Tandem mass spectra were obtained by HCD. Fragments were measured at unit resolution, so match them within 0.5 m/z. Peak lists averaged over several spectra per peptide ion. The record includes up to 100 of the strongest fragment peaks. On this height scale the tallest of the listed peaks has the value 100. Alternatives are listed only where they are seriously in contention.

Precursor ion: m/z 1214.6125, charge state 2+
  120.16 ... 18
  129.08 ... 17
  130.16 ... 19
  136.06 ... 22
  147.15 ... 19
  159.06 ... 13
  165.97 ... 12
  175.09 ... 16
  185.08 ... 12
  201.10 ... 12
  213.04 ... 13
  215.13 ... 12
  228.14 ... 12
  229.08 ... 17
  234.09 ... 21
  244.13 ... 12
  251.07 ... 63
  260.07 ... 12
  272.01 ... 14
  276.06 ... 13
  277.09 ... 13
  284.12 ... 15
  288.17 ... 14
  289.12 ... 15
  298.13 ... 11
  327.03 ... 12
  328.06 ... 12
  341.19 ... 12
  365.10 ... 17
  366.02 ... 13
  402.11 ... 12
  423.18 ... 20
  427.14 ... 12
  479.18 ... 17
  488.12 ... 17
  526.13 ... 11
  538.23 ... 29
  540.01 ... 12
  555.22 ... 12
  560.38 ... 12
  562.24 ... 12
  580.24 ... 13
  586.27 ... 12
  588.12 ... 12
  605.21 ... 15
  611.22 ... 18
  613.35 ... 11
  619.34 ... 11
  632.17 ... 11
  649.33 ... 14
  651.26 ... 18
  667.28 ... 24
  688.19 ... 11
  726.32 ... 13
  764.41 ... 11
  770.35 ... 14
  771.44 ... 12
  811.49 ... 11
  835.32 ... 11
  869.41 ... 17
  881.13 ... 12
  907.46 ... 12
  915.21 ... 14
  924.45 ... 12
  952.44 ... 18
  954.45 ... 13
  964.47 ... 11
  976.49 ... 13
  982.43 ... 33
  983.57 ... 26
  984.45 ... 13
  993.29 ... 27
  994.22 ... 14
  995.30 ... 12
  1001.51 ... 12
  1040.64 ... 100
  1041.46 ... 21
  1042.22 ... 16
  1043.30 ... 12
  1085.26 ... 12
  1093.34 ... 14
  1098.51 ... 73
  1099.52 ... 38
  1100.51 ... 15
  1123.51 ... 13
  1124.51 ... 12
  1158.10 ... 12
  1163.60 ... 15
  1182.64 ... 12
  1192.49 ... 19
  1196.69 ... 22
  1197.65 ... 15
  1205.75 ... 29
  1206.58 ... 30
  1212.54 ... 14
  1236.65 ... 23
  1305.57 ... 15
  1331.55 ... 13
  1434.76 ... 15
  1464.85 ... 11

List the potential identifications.
LHNNTSPDDVVIC[+57.0215]QALIDYIK
Probability: 99%

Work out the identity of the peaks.
129.08 y1-H2O, 136.06 immonium Y, 147.15 y1, 251.07 b2, 260.07 y2, 365.10 b3, 423.18 y3, 479.18 b4, 538.23 y4, 562.24 b5-H2O, 580.24 b5, 649.33 b6-H2O, 651.26 y5, 667.28 b6, 764.41 y6 or b7, 835.32 y7, 1093.34 b10, 1123.51 y9, 1124.51 y9 iso1, 1158.10 y20++, 1192.49 b11, 1205.75 precursor-H2O++, 1236.65 y10, 1305.57 b12, 1434.76 y12

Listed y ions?
y1, y2, y3, y4, y5, y7, y9, y10, y12 and y20.

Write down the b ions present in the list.
b2, b3, b4, b5, b6, b10, b11 and b12.